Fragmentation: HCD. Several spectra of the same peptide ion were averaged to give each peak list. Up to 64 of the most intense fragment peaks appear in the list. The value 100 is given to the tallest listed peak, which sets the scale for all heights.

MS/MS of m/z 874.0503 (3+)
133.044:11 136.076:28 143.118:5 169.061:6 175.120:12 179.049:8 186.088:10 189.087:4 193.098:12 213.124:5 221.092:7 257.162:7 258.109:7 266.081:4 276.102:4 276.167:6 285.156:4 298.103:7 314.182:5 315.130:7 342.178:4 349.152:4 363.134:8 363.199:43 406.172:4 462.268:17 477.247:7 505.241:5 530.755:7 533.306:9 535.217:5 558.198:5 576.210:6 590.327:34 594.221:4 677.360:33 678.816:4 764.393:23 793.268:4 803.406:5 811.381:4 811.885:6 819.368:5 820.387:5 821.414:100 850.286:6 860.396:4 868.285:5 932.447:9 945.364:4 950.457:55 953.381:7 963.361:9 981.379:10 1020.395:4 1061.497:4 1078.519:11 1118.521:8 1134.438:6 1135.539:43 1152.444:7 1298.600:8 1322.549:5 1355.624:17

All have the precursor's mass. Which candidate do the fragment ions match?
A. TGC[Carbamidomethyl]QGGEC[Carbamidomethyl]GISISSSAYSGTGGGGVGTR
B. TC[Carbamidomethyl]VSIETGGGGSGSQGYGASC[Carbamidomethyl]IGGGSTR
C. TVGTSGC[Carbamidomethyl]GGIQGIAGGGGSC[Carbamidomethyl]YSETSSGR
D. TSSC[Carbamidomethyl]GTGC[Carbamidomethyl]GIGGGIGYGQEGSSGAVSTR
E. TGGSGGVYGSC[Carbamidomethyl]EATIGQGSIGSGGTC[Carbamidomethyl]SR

Chosen: D (TSSC[Carbamidomethyl]GTGC[Carbamidomethyl]GIGGGIGYGQEGSSGAVSTR).

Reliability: almost certain
Peak assignments: y_1 175.120, y_2 276.167, y_3 363.199, y_4 462.268, y_5 533.306, y_6 590.327, y_7 677.360, y_8 764.393, y_9 821.414, y_10 950.457, y_11 1078.519, y_12 1135.539, y_13 1298.600, y_14 1355.624, y_18^2 820.387, b_2 189.087, b_6 594.221, b_10 981.379, b_13 1152.444, b_15 1322.549, y_9-H2O 803.406, y_10-H2O 932.447, y_11-NH3 1061.497, y_11-H2O^2 530.755, y_18-H2O^2 811.381, b_3-H2O 258.109, b_6-H2O 576.210, b_8-H2O 793.268, b_9-H2O 850.286, b_10-H2O 963.361, b_11-H2O 1020.395, b_13-H2O 1134.438, a_10 953.381, internal-GQ 186.088, internal-GY-CO 193.098, internal-GY 221.092, internal-GIGG 285.156, internal-GQE 315.130, internal-YGQ 349.152, internal-GYGQ 406.172, immonium C(cam) 133.044, immonium Y 136.076, y_18-H2O^2 M+1 811.885